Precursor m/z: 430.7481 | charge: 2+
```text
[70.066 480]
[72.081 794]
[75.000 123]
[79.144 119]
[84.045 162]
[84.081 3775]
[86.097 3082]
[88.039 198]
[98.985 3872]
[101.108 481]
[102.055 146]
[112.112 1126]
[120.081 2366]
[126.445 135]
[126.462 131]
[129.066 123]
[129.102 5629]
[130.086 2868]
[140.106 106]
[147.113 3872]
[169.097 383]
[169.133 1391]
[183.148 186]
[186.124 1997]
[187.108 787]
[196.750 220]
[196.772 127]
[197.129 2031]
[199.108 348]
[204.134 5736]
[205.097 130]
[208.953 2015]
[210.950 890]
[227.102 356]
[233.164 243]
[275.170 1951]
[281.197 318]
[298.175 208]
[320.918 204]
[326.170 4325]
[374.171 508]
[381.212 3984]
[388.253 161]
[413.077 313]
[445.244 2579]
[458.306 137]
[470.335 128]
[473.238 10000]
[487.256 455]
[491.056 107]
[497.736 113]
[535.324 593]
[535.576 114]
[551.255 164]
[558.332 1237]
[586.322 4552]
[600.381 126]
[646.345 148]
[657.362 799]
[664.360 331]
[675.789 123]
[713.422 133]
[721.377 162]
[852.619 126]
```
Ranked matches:
1. GKASELAGK (uncertain)
2. PDLFLQK (uncertain)
Observed mass: 859.482 Da
Matched peaks for the leading candidate:
147.11,y1+
204.13,y2+
275.17,y3+
388.25,y4+
186.12,b2+
473.24,b5+
586.32,b6+
657.36,b7+
129.10,y1-H2O+
130.09,y1-NH3+
187.11,y2-NH3+
169.10,b2-NH3+
445.24,a5+
129.07,internal-AG
84.05,imm. E-H2O
84.08,imm. K-NH3
86.10,imm. L/I
101.11,imm. K
102.06,imm. E

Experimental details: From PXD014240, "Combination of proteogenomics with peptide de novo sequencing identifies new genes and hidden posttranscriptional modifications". The origin of the sample is Sordaria macrospora. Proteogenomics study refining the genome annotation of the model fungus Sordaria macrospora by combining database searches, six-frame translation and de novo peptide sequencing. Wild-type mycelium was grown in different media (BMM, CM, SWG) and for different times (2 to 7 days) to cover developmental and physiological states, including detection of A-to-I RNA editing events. The sample: strain: R19027 (wild type); genotype: wild type; genome: PRJNA391581; material: mycelium; time: 7 days; medium: BMM liquid medium; method: trypsin digestion, pH 8. The protease used was trypsin.